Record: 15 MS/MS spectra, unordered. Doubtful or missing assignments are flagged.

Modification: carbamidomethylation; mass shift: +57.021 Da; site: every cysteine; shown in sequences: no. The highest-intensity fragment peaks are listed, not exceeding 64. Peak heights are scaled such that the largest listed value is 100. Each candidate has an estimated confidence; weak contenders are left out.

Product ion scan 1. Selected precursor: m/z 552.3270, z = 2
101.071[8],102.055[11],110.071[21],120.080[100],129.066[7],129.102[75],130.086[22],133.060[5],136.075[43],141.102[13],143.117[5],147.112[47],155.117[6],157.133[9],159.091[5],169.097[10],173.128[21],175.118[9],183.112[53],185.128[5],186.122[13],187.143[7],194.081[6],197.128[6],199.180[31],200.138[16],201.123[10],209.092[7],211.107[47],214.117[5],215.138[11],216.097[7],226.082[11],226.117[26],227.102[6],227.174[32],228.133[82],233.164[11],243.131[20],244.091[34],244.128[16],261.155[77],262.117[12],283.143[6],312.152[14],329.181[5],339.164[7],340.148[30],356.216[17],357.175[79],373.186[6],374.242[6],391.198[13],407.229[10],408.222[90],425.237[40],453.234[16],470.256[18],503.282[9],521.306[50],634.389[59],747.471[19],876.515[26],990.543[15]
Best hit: unknown

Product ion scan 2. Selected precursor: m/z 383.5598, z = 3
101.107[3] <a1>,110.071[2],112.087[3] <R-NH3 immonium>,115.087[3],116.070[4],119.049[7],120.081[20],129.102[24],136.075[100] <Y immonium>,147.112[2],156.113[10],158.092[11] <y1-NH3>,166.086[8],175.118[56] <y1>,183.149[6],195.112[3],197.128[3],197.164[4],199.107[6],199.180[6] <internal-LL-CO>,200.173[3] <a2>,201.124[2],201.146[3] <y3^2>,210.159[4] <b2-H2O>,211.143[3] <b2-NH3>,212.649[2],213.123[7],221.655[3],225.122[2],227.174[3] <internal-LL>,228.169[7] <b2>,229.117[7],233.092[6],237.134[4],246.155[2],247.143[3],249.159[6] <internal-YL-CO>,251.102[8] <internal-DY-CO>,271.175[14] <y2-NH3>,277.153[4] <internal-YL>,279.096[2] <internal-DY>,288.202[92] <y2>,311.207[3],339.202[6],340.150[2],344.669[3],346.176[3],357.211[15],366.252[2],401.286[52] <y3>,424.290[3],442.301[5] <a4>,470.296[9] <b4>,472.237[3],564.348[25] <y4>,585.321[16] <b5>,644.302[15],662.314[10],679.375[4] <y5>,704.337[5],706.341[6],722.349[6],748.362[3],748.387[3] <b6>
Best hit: KVE[+14.0157]VDYLLR
Match confidence: very low
Alternative assignments: KVEVD[+14.0157]YLLR [very low]

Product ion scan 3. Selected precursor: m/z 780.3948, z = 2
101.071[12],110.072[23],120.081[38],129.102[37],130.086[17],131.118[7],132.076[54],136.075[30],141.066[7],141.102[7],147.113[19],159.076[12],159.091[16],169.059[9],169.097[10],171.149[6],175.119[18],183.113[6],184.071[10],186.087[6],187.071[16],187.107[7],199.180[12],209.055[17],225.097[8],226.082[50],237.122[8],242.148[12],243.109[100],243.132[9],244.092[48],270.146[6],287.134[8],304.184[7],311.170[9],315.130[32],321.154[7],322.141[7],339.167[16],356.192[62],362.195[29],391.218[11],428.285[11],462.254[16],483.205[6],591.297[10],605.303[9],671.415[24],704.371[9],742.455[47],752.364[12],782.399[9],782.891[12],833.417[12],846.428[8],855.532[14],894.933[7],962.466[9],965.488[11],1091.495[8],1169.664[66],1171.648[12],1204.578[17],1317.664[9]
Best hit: unknown

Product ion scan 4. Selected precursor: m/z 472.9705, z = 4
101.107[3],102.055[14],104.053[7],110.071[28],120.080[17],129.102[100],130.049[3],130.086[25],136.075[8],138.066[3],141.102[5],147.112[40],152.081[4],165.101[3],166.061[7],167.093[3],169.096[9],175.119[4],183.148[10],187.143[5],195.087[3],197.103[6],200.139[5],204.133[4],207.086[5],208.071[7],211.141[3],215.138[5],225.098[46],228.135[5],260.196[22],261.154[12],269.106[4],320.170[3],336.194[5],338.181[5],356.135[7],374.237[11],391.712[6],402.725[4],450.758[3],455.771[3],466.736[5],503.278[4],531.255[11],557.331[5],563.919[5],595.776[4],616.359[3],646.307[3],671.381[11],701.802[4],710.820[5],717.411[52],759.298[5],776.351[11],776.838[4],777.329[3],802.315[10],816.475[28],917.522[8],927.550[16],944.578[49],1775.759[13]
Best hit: no reliable match

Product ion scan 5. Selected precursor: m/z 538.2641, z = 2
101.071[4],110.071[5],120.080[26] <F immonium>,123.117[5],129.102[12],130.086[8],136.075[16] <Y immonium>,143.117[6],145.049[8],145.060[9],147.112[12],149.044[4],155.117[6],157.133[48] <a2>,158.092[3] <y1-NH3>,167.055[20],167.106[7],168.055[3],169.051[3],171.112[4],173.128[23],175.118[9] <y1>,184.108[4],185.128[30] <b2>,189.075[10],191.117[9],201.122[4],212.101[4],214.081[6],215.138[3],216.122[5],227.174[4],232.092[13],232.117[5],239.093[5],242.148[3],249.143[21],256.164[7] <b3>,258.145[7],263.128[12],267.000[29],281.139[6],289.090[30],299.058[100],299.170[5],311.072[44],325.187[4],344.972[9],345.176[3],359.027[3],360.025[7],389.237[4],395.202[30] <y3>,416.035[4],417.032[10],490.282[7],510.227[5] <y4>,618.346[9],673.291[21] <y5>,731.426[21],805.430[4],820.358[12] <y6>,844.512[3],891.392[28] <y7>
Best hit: ALAFYDGYR
Match confidence: high
Error: +0.2 ppm
Intensity explained: 30%
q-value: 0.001

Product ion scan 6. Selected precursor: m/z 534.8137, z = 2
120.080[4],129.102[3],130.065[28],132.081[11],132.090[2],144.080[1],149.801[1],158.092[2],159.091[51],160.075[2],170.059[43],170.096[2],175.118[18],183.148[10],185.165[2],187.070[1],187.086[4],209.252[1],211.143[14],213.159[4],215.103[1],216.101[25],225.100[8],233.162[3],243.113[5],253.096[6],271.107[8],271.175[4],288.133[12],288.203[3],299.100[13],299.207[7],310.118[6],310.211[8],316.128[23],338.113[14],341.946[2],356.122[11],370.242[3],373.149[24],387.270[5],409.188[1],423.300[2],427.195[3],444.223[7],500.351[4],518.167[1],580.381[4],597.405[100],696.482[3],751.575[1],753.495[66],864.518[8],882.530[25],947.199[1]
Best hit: unidentified

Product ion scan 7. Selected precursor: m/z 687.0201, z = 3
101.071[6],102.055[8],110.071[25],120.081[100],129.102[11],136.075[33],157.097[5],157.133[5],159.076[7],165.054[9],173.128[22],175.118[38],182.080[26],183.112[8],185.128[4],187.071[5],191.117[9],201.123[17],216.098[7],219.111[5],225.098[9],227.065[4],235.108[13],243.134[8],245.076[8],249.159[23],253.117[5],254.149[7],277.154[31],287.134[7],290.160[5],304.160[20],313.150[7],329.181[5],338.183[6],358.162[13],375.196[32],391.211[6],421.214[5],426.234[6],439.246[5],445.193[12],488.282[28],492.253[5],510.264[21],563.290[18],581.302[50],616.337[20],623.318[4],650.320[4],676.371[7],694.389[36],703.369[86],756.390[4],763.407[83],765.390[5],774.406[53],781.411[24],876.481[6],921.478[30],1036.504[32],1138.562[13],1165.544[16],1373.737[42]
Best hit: no reliable match

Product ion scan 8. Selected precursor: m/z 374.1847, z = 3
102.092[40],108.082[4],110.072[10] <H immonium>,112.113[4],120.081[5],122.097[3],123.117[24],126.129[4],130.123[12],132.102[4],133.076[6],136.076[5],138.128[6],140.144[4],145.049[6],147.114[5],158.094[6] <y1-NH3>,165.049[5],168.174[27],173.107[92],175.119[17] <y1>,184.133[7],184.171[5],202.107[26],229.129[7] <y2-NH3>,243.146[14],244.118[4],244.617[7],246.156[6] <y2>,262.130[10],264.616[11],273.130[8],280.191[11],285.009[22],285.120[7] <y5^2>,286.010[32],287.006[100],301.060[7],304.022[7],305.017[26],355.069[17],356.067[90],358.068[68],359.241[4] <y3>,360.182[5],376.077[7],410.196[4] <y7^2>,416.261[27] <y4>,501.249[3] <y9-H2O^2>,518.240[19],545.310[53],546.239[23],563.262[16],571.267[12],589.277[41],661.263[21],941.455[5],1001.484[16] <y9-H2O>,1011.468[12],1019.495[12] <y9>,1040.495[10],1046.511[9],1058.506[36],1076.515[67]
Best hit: TSLIHDGLAR with a calcium ion in place of two protons (+37.947 Da) (unlocalised)
Match confidence: low

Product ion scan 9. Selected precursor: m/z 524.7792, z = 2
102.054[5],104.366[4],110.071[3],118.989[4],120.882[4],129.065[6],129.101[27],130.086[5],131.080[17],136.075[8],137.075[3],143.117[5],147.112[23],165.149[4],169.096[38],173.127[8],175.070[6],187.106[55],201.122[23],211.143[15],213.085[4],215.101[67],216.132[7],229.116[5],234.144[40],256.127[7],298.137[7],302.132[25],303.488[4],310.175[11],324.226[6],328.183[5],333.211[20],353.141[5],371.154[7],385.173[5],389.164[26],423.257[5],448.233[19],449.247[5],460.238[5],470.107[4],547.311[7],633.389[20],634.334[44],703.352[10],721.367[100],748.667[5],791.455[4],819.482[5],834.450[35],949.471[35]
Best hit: none found

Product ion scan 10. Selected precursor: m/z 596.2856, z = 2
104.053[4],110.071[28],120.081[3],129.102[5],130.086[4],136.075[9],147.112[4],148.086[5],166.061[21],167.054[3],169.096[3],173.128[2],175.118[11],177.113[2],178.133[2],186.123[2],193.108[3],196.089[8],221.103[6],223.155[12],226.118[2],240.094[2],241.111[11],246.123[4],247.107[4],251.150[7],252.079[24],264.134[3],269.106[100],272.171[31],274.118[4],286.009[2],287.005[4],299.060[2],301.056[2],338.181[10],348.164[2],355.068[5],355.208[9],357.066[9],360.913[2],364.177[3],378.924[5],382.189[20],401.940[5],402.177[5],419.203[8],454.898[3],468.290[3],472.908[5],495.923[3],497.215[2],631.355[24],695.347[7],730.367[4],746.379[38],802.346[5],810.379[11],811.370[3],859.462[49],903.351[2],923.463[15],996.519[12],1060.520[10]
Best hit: none found

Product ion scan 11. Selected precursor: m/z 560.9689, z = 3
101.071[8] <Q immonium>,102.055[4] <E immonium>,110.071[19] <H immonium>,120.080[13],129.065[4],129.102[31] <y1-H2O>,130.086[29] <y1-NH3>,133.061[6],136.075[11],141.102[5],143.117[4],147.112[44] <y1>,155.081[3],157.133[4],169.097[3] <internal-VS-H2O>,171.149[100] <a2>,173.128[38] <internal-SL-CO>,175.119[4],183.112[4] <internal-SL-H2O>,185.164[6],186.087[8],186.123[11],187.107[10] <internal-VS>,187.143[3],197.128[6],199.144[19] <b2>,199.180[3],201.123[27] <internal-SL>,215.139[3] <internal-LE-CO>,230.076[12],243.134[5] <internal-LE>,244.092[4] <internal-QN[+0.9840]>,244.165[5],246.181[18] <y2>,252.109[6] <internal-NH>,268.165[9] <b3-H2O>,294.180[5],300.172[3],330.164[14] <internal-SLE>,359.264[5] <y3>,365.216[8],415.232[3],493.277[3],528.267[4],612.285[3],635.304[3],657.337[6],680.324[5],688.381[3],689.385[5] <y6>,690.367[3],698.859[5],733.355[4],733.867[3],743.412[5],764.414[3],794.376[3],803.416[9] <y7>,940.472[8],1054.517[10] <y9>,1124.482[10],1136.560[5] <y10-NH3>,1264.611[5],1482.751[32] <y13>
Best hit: VVSLEVNHNSQN[+0.9840]IVK
Match confidence: medium
Alternative assignments: VVSLEVNHNSQ[+0.9840]NIVK [very low]

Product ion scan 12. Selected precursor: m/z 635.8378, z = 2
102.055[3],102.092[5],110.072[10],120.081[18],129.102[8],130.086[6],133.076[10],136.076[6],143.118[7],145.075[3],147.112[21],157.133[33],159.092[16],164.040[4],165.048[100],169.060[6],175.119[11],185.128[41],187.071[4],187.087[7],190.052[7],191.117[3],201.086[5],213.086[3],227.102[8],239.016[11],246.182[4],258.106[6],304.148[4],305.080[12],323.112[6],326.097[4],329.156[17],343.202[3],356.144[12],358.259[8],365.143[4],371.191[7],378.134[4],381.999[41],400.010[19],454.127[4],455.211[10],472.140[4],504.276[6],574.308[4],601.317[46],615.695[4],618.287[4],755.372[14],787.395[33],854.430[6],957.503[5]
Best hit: none found

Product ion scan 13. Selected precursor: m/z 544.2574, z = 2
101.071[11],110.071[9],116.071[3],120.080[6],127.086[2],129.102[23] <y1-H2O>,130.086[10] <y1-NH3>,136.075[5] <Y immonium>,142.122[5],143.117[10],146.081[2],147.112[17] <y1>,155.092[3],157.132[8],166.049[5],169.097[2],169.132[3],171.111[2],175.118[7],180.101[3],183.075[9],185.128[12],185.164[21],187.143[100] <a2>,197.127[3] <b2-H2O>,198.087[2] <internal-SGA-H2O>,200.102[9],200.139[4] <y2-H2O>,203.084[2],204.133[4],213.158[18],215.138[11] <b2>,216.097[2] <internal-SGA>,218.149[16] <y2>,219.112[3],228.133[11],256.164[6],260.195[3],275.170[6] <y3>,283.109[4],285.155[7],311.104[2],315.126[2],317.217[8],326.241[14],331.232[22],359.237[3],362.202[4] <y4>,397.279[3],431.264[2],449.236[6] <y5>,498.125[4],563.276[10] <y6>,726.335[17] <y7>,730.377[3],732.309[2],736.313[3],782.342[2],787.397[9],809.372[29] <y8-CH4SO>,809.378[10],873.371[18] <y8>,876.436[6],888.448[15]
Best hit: TIM[+15.9949]YNSSGAK
Match confidence: high
Error: -1.2 ppm
Intensity explained: 48%
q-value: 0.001

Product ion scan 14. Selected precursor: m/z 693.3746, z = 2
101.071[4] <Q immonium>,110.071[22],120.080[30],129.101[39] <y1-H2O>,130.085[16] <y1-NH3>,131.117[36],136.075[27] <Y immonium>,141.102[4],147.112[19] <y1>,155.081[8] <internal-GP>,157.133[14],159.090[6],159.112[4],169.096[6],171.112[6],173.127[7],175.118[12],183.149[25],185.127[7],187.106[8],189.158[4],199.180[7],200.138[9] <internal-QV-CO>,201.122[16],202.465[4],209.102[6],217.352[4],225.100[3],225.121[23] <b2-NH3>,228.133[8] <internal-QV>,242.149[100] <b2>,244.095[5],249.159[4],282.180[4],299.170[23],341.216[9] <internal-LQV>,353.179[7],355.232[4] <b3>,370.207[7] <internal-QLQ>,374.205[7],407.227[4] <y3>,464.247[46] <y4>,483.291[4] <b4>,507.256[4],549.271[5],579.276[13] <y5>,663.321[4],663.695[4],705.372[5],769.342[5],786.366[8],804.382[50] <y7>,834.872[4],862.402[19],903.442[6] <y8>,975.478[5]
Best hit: LQLQVPQN[+0.9840]GPYK
Match confidence: high
Error: -0.3 ppm
Intensity explained: 54%
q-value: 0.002

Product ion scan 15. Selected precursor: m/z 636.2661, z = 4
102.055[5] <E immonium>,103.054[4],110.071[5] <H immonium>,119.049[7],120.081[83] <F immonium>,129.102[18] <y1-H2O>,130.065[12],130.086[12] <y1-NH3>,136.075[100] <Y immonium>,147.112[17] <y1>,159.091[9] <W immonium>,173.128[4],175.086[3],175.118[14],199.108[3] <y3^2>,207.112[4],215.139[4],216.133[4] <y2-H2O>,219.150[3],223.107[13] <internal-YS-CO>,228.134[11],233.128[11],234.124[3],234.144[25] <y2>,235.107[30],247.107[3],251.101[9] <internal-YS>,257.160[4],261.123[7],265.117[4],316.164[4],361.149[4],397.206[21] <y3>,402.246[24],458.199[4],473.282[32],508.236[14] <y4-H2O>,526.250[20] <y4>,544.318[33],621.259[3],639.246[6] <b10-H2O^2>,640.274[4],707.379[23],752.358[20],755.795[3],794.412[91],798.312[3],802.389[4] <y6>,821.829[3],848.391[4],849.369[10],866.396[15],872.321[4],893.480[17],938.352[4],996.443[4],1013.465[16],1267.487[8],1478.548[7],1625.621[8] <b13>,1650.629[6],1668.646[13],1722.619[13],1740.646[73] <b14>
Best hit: DFICNWLGNHGWSDYLEYSK, carrying a calcium ion in place of two protons (+37.947 Da) at an undetermined site
Match confidence: low

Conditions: Biological source: Saccharomycopsis capsularis. The enzyme used for digestion was trypsin. Data were collected on Q Exactive. These are deconvoluted peaks, so an ion of higher charge, the precursor included, can appear at its 1+ m/z.